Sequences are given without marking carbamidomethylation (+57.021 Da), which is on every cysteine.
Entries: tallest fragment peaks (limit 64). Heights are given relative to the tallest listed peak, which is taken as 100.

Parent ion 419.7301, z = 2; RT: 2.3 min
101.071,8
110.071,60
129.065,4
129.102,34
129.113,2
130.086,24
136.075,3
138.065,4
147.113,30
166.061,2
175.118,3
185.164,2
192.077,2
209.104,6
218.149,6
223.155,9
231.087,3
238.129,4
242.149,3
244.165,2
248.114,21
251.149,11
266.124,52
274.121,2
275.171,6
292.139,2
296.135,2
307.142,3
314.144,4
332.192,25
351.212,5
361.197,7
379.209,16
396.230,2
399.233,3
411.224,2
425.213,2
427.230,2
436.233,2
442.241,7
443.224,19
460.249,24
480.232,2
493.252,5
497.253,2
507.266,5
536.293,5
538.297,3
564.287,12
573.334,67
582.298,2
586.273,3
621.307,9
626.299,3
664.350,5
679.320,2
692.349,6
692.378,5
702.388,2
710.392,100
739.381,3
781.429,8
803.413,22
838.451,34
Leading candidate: QHLPSTR
Confidence in the match: medium
Alternative assignments: none close
Neutral mass: 837.446 Da
Matched peaks: a1 at 101.071, imm. H at 110.071, imm. R at 129.113, y1 at 175.118, int. HL-CO at 223.155, a2 at 238.129, b2-H2O at 248.114, int. HL at 251.149, b2 at 266.124, a3 at 351.212, b3-H2O at 361.197, b3 at 379.209, y4-H2O at 442.241, y4-NH3 at 443.224, y4 at 460.249, y5 at 573.334, y6-H2O at 692.378, y6 at 710.392, precursor at 838.451

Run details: Proteolysis: trypsin. Run on Orbitrap Fusion Lumos.